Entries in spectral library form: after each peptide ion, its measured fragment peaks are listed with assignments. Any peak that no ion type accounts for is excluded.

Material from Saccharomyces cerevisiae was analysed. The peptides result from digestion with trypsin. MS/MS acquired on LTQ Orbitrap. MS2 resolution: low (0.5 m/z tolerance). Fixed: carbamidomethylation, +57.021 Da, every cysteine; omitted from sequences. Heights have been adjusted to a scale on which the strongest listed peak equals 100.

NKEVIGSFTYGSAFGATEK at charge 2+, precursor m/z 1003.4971
```text
454.4 = 7 [b(4)-17]
471.3 = 9 [b(4)]
505.4 = 10 [y(5)]
557.4 = 6 [y(11)-18^2]
566.4 = 10 [b(5)-18 or y(11)^2]
584.5 = 16 [b(5)]
652.6 = 15 [y(6)]
711.6 = 8 [b(7)-17]
728.5 = 8 [b(7)]
810.4 = 12 [y(8)]
815.7 = 12 [b(16)^2]
867.5 = 31 [y(9)]
868.6 = 9 [y(9) iso1]
875.5 = 16 [b(8)]
958.7 = 8 [b(9)-18]
959.6 = 22 [b(9)-17]
960.5 = 12 [b(9)-17 iso1]
976.5 = 12 [b(9)]
1030.6 = 18 [y(10)]
1031.7 = 11 [y(10) iso1]
1121.5 = 8 [b(10)-18]
1131.6 = 40 [y(11)]
1132.7 = 14 [y(11) iso1]
1139.7 = 19 [b(10)]
1140.8 = 8 [b(10) iso1]
1196.8 = 8 [b(11)]
1278.8 = 24 [y(12)]
1279.9 = 13 [y(12) iso1]
1354.9 = 8 [b(13)]
1365.6 = 21 [y(13)]
1404.8 = 11 [y(14)-18]
1422.9 = 100 [y(14)]
1423.9 = 52 [y(14) iso1]
1535.9 = 43 [y(15)]
1536.9 = 35 [y(15) iso1]
1635.1 = 17 [y(16)]
1636.1 = 15 [y(16) iso1]
1764.0 = 6 [y(17)]
```
Estimated confidence: 99%